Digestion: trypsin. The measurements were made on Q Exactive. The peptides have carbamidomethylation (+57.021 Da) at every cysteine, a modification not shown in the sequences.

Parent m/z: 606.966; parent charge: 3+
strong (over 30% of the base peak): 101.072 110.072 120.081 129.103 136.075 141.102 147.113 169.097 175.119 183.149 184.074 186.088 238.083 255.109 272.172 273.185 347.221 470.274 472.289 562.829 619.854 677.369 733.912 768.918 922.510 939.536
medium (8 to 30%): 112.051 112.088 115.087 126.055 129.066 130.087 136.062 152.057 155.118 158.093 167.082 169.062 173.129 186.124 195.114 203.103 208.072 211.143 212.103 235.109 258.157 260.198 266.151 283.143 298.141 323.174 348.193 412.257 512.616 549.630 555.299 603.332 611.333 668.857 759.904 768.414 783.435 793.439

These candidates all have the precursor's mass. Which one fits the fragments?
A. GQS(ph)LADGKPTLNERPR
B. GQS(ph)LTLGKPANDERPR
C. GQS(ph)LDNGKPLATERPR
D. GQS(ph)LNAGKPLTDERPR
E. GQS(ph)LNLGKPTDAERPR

Answer: C

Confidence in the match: 0.99
Peak assignments:
immonium Q	101.072
immonium R-NH3	112.088
a2+	158.093
b2-NH3+	169.062
y1+	175.119
b2+	186.088
b3-H3PO4+	255.109
y2+	272.172
y8++	470.274
y10++	562.829
y11-NH3++	611.333
y11++	619.854
y12-NH3++	668.857
y12++	677.369
y13++	733.912
y14-H3PO4++	768.414
y14-H3PO4++ isotope	768.918
y8-NH3+	922.510
y8+	939.536